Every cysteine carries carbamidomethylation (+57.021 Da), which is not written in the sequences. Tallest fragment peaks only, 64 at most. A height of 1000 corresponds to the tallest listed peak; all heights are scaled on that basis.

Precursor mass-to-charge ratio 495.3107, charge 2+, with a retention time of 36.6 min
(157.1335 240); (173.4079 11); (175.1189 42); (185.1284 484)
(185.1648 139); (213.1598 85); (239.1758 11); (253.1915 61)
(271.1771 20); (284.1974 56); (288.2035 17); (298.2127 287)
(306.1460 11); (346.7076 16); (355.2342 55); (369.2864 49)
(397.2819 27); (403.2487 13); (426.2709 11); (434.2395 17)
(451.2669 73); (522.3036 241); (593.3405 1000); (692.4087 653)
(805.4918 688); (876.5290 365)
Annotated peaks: y_5 at 593.3405; y_7 at 805.4918; y_6 at 692.4087; b_2 at 185.1284; y_8 at 876.5290; b_3 at 298.2127; y_4 at 522.3036; a_2 at 157.1335; internal LV-CO at 185.1648; internal LV at 213.1598; y_3 at 451.2669; internal ALV at 284.1974; internal ALVA at 355.2342; a_4 at 369.2864; y_1 at 175.1189; b_4 at 397.2819; y_2-NH3 at 271.1771; y_3-NH3 at 434.2395; y_2 at 288.2035; y_6 2+ at 346.7076; y_7 2+ at 403.2487; internal AAY at 306.1460
Matches: {"IALVAAYLR": "99%"}
Elemental formula: C47H80N12O11; Calculated mass: 988.6070 Da; Precursor error: -0.1 ppm; Backbone bonds with an ion: 8 of 8; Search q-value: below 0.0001; Taxon: Ferrimicrobium acidiphilum; Neutral mass: 988.607 Da; Termini: one end was not made by the enzyme

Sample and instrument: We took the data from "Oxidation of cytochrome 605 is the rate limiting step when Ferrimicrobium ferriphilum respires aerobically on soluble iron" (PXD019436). Source species: Ferrimicrobium acidiphilum DSM 19497. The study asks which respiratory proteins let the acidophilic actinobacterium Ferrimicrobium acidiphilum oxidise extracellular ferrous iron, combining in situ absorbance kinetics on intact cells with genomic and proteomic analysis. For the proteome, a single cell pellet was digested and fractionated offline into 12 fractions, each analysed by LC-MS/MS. Conditions of this sample: strain: DSM 19497; material: cells. For digestion, trypsin was used. Mass spectrometer Orbitrap Fusion, fragmentation HCD.